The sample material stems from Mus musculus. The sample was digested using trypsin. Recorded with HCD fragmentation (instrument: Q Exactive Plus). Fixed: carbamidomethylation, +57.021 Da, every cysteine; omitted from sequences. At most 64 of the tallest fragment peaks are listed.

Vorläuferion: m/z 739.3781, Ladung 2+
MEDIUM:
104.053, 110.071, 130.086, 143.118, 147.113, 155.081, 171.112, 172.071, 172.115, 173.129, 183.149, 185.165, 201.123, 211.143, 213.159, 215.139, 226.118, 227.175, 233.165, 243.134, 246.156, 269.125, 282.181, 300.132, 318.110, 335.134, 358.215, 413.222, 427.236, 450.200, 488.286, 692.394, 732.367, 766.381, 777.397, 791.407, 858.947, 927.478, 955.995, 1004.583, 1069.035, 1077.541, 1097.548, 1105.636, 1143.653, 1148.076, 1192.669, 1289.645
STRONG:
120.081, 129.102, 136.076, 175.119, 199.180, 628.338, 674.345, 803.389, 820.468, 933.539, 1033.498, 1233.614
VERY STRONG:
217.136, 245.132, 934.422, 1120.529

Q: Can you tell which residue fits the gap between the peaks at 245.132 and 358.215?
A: The spacing comes out at 113.083. That corresponds to leucine or isoleucine (L/I), residue mass 113.084.

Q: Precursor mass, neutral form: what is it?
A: (m/z − 1.00728) × 2 = 1476.742 Da.

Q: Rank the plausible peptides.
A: MLLSVMEGELEAR
Estimated probability: 90%

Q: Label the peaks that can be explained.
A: 104.053 [Imm-M]; 173.129 [internal LS-28]; 175.119 [y(1)]; 199.180 [internal LL-28]; 201.123 [internal LS]; 215.139 [internal EL-28]; 217.136 [a(2)]; 227.175 [internal LL]; 243.134 [internal EL]; 245.132 [b(2)]; 246.156 [y(2)]; 318.110 [internal MEG]; 358.215 [b(3)]; 427.236 [b(4)-18]; 488.286 [y(4)]; 674.345 [y(6)]; 803.389 [y(7)]; 934.422 [y(8)]; 1033.498 [y(9)]; 1120.529 [y(10)]; 1233.614 [y(11)]

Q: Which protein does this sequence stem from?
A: Cortactin-binding protein 2 (Cttnbp2, B9EJA2), residues 43 to 55.

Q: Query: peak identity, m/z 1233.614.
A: The identity of the m/z 1233.614 peak is y(11): the last 11 residues (LSVMEGELEAR), charge 1+.